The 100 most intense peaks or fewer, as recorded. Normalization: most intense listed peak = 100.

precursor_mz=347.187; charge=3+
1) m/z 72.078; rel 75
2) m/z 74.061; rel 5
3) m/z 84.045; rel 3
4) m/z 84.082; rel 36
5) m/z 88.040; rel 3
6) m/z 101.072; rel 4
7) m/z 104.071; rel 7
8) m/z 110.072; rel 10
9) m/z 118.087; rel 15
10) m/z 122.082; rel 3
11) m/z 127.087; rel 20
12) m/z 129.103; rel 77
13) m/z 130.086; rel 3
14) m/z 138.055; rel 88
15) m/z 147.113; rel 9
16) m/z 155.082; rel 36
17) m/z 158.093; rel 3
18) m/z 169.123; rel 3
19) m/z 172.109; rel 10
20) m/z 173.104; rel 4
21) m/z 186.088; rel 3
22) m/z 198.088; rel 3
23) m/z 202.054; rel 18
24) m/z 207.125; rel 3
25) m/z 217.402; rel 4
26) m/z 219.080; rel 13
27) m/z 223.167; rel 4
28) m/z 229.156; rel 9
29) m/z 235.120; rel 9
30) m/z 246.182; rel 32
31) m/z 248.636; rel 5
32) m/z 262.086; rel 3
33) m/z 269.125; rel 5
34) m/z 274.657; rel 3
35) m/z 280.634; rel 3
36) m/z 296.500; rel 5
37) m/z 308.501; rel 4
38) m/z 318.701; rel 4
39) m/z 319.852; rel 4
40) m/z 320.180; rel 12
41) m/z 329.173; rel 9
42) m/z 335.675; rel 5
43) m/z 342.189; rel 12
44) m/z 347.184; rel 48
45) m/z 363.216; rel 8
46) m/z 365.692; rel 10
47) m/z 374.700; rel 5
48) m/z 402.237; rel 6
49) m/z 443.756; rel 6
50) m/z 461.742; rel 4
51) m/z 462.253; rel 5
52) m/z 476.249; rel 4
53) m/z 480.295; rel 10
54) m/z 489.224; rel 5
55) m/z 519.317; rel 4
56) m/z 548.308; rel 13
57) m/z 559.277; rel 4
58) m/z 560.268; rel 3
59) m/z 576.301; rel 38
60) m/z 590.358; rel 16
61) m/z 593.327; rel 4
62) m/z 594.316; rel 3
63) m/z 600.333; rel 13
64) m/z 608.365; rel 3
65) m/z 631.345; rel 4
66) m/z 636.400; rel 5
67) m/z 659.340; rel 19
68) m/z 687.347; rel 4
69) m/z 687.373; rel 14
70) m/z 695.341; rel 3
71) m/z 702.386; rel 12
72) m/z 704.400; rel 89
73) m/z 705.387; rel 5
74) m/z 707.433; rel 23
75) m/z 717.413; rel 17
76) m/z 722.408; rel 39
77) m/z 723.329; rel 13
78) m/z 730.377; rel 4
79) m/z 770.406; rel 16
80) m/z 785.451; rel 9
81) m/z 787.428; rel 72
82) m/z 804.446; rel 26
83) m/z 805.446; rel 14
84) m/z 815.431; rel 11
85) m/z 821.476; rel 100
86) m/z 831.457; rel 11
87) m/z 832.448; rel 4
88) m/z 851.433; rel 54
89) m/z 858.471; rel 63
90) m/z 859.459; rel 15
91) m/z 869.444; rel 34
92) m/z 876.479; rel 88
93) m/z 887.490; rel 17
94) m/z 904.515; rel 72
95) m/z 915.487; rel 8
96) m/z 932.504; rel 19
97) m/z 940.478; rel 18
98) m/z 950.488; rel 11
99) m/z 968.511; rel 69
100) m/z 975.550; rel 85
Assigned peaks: y1 +V = 118.087, y2 +K = 246.182, y4 +PH = 480.295, y5 +R = 636.400, y5++ = 318.701, y6 +A = 707.433, y7 +N = 821.476, y8 +M(ox) = 968.511, b2 +AM(ox) = 219.080, b5 +NAR = 560.268, b5++ = 280.634, b8++ +PHK = 461.742, y2-NH3 = 229.156, y7-NH3 = 804.446, y8-CH4SO = 904.515, y8-NH3++ = 476.249, b2-CH4SO = 155.082, b3-CH4SO = 269.125, b7-CH4SO = 730.377, b8-CH4SO = 858.471, int NAR = 342.189, int PHK = 363.216, int M(ox)NAR = 489.224, int RPHK = 519.317, Imm-V = 72.078, Imm-K-NH3 = 84.082, Imm-H = 110.072, y7-NH3 13C = 805.446
Possible sequences: {"AM(ox)NARPHKV": 0.99}
Modified residues: oxidation on M2; Share of listed intensity explained: 36%; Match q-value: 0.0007; Stretches of unproven order: P6-H7

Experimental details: In terms of species, the sample is from Homo sapiens. Conditions of this sample: extract: MHC class I immunoprecipitated peptides. Keep in mind that nobody digested this sample with a protease before measuring it. Spectrometer: orbitrap.